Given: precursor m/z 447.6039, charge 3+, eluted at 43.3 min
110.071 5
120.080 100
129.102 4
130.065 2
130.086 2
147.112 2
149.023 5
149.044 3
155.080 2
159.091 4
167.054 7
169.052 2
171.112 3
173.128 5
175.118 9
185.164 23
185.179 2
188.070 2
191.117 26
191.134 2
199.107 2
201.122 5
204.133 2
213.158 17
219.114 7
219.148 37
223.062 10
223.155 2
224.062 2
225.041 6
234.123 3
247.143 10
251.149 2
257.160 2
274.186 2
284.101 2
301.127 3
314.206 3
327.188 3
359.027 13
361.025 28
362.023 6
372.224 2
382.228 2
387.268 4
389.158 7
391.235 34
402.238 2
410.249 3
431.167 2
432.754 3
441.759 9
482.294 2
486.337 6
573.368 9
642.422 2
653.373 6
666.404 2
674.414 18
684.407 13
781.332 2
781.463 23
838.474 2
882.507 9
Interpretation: FVIVTPGVRPAGK
How sure: 0.99
Mods: none
Error: -5.8 ppm
Protein match: Orotidine 5'-phosphate decarboxylase (pyrF, A0A0K2GJ42)
Location: 172-184
Protein's organism: Nitrospira moscoviensis
Measured neutral mass: 1339.790 Da
Residues the ladder does not order: F1-V2, I3-V4, G7-R9, P10-A11
Peak annotations:
120.080: imm. F
129.102: y1-H2O
130.086: y1-NH3
147.112: y1
155.080: internal PG
171.112: internal TP-CO
173.128: internal VT-CO
185.164: internal VI-CO
199.107: internal TP
201.122: internal VT
204.133: y2
213.158: internal VI
219.148: a2
247.143: b2
257.160: y3-H2O
314.206: internal IVT
372.224: y4
391.235: y8 2+
410.249: internal PGVR
432.754: y9-H2O 2+
441.759: y9 2+
684.407: y7
781.463: y8
882.507: y9

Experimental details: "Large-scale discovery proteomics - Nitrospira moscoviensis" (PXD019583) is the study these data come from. The material is from Nitrospira moscoviensis. Sample conditions: run type: fraction series; strain: M-1; genome: NZ_CP011801.1; material: cells; medium: NOB mineral salts medium with nitrite; setting: membrane bioreactor, steady state; extract: soluble protein fraction, high pH reversed-phase fractionated; fraction: high pH fraction 7. Proteins were digested with trypsin. The peptides were measured on Q Exactive.